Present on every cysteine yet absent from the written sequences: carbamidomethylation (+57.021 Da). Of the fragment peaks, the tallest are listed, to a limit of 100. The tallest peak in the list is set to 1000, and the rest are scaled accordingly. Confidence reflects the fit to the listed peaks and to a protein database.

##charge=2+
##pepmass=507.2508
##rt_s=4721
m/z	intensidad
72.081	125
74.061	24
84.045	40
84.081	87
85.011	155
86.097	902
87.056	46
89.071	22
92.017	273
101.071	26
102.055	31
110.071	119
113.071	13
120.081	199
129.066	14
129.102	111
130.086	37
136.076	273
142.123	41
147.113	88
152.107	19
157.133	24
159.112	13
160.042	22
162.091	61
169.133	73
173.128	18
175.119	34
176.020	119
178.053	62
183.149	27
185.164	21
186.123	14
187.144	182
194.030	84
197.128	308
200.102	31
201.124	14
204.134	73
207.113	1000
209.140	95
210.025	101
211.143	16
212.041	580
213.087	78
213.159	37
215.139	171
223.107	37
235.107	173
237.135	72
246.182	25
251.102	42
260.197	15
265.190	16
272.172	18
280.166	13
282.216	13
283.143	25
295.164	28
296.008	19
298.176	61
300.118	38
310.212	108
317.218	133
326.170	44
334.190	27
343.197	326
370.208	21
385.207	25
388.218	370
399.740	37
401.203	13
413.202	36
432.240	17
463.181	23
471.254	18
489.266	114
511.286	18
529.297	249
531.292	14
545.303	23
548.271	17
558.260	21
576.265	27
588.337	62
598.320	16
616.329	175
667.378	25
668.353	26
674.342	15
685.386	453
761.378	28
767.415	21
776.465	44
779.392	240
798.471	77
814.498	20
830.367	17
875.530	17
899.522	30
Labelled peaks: y1 +K 147.113 | y2 +G 204.134 | y3 +I 317.218 | y4 +D 432.240 | y5 +P 529.297 | y6 +S 616.329 | y7 +Y 779.392 | b2 +SF 235.107 | y1-H2O 129.102 | y1-NH3 130.086 | y2-H2O 186.123 | y5-H2O 511.286 | y6-H2O 598.320 | y7-H2O 761.378 | a2 207.113 | internal SPD 300.118 | internal PDI 326.170 | internal SPDI 413.202 | internal YSPD 463.181 | imm(K-NH3) 84.081 | imm(L/I) 86.097 | imm(F) 120.081 | imm(Y) 136.076
Assignment: SFYSPDIGK, near certain
Modified residues: none | Bond coverage: 7 of 8 | Order taken from the database: S1-F2
Probably co-isolated: LTLPVTPGSK (2+, m/z 506.81): b2 215.139 | y4 388.218 | y5 489.266 | y6 588.337 | y7 685.386 | y8 798.471 | y9 899.522

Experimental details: Sample source (organism): Arabidopsis thaliana. Experimental condition: material: seedlings, GFP immunoprecipitate. Digest: trypsin. Instrument of acquisition: Q Exactive Plus.